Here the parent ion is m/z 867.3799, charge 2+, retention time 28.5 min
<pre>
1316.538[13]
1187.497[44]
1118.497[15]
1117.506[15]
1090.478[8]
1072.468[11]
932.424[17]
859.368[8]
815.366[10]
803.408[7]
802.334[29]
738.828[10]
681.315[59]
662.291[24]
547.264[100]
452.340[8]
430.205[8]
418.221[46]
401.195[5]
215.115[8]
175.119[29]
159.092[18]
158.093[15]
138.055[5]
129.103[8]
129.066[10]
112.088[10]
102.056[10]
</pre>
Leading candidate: GAEDSRADQAAN[Deamidated]EWGR [0.99]
Elemental formula: C69H104N24O29
Theoretical neutral mass: 1732.7401 Da
Explained intensity: 87%
Cleavages seen: 9 of 15
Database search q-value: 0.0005
Order not shown by the fragments: G1-A2, S5-R6, A7-D8, Q9-A11, W14-G15
Peak annotations:
ion	m/z
y4	547.26
y12²⁺	681.32
y3	418.22
b12	1187.50
y1	175.12
b8	802.33
y5	662.29
imm. W	159.09
y8	932.42
y10	1118.50
y1-NH3	158.09
b13	1316.54
b11	1072.47
imm. E	102.06
b2	129.07
y13²⁺	738.83
imm. R-NH3	112.09
y2-NH3	215.12
internal DSRA	430.21
y3-NH3	401.20

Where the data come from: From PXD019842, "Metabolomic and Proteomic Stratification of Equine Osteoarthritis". The origin of the sample is Equus caballus. Experimental condition: material: synovial fluid; extract: ProteoMiner depleted. The proteins were cleaved with trypsin. Spectra from Q Exactive.